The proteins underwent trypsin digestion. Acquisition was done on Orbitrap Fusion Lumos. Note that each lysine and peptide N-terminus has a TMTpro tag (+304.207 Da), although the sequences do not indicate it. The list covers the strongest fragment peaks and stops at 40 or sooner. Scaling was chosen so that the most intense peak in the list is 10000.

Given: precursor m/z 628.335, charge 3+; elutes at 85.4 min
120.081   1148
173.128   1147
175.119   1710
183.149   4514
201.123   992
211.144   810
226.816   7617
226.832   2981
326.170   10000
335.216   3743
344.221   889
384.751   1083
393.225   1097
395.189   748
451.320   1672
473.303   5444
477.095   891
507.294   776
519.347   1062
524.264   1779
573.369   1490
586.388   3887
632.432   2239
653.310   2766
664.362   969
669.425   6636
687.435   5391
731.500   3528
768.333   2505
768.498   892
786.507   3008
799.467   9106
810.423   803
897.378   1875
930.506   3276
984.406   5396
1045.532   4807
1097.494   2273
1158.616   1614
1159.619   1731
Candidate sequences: {"PALTVLSEDEMAFR": 0.99}
PTMs: only the fixed ones; Theoretical neutral mass: 1881.9831 Da; Intensity explained: 42%; Bonds covered: 11 of 13; Protein match: Short/branched chain specific acyl-CoA dehydrogenase, mitochondrial (Bd1973, Q6MLN4); Location: 9-22; Taxon: Bdellovibrio bacteriovorus; Measured neutral mass: 1881.983 Da; Order not fixed by the main ion series: P1-A2, A12-F13
Annotated peaks: 120.081 is imm(F), 173.128 is int. TV-CO, 175.119 is y1, 201.123 is int. TV, 393.225 is y3, 473.303 is b2, 524.264 is y4, 586.388 is b3, 653.310 is y5, 669.425 is b4-H2O, 687.435 is b4, 768.333 is y6, 768.498 is b5-H2O, 786.507 is b5, 897.378 is y7, 984.406 is y8, 1097.494 is y9